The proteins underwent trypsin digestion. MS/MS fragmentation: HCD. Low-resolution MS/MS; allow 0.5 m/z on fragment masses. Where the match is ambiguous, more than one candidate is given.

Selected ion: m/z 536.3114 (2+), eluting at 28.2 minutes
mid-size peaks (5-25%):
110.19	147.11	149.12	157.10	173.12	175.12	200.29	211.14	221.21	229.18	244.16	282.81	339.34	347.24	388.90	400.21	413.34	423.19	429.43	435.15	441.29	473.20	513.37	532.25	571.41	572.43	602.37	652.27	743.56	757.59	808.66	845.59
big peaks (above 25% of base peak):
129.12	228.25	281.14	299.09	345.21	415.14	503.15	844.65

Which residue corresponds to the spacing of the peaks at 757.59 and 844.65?
Gap of 87.06 observed, consistent with residue mass 87.03 for serine (S).

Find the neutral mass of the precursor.
Result 1070.608 Da; calc: (m/z − 1.00728) × 2.

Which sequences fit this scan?
VQSGQGGIVVK
Confidence: confident

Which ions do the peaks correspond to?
[(147.11, "y1 +K"), (345.21, "y3 +VV"), (572.43, "y6 +GGI"), (757.59, "y8 +GQ"), (844.65, "y9 +S"), (228.25, "b2 +VQ"), (129.12, "y1-H2O"), (441.29, "y4-NH3"), (211.14, "b2-NH3"), (200.29, "a2"), (845.59, "y9 M+1")]